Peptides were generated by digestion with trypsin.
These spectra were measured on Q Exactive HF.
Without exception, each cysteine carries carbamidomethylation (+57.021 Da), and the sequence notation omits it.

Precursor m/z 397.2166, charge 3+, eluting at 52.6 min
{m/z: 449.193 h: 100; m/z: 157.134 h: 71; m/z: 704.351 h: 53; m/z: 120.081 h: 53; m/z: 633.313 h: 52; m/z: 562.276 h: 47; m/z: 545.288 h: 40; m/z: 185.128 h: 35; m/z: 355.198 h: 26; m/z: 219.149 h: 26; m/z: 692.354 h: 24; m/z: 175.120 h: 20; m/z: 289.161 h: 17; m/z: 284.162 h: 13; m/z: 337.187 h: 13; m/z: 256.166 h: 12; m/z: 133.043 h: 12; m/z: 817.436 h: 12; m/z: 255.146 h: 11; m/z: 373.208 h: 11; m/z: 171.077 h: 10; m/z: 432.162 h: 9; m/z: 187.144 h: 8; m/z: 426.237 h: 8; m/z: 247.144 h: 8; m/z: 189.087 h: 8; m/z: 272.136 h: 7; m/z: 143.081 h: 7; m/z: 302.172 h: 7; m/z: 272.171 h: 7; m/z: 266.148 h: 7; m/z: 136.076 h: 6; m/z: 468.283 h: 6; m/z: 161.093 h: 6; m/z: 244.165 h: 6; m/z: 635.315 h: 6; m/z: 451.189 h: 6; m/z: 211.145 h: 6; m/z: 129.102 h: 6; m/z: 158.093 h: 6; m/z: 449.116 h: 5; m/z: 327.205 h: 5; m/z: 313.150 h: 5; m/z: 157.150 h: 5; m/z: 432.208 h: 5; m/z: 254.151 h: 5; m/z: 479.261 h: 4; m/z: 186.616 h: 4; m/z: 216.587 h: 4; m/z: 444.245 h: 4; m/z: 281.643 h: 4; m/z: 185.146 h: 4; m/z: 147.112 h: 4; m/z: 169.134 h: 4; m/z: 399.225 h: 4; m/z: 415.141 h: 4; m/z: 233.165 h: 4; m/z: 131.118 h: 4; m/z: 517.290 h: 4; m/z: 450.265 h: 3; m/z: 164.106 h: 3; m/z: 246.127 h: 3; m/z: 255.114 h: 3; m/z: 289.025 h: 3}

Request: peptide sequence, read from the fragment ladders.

With m/z 397.2166 and charge 3+, the precursor has a neutral mass of 1188.628 Da.

The y series goes from the C-terminus, and its starting value is water plus a proton (19.018):
y1 175.120: +156.102 = R
y2 289.161: +114.041 = N
y3 449.193: +160.032 = C(+57.02)
y4 562.276: +113.083 = L/I
y5 633.313: +71.037 = A
y6 704.351: +71.038 = A
y7 817.436: +113.085 = L/I
Step from the final y ion to the whole peptide (MH+): 372.20 = a gap, not read here

b-ion series, N-terminus onward, starting at 1.007 (a proton):
b2 185.128: +184.121 = perhaps A + L/I (order unknown)
b4 373.208: +188.080 = perhaps G + M, or S + T (order unknown)

That gives (184.121 Da)(188.080 Da)LAALCNR; these steps do not settle the rest. Read L as L or I.

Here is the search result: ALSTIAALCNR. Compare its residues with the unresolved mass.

The gap of 184.121 is AL, calculated 184.121.
The gap of 188.080 is ST, calculated 188.080.
Whole peptide: calculated 1188.628 Da, measured 1188.628.

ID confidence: 0.99
Assignments: y(3) 449.19, a(2) 157.13, y(6) 704.35, y(5) 633.31, y(4) 562.28, b(2) 185.13, b(4)-H2O 355.20, y(1) 175.12, y(2) 289.16, int(LST-H2O) 284.16, int(IAA) 256.17, immonium C(cam) 133.04, y(7) 817.44, b(4) 373.21, int(ST-H2O) 171.08, y(3)-NH3 432.16, int(ST) 189.09, y(2)-NH3 272.14, int(AA) 143.08, int(LST) 302.17, b(5)-H2O 468.28, int(ST-CO) 161.09, a(3) 244.17, y(1)-NH3 158.09, b(3)-H2O 254.15, y(3)-NH3++ 216.59, y(4)++ 281.64